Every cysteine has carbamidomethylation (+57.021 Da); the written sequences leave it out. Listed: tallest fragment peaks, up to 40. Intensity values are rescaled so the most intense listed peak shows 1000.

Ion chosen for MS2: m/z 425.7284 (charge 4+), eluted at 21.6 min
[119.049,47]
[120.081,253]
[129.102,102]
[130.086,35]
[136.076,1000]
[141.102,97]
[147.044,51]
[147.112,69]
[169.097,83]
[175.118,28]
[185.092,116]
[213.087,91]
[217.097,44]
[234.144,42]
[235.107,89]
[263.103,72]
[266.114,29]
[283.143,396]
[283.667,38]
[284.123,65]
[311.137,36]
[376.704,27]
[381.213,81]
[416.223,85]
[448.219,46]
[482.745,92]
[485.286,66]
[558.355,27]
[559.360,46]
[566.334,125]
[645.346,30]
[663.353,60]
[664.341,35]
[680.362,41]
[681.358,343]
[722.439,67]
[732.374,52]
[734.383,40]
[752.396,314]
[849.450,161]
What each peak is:
136.076,immonium Y
485.286,b4
284.123,internal-PAD
732.374,y6
234.144,b4-18^2+
734.383,y13-18^2+
645.346,y5
175.118,y1
Leading candidate: TLRNPADSISHVAYR - very likely
Modifications: none
Chemical formula: C73H118N24O23
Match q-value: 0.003
From protein: Transformation/transcription domain-associated protein (TRRAP, Q9Y4A5)
Protein positions: 879-893
Neutral mass: 1698.884 Da
Order taken from the database: T1-N4, P5-I9, H11-Y14

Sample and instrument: The sample is from Homo sapiens. The sample: strain: HEK293T; material: cell lysate immunoprecipitate; genotype: Flag-DCLK1 overexpression; extract: co-immunoprecipitation. The proteins had been digested by trypsin. Instrument = Q Exactive Plus; fragmentation = HCD.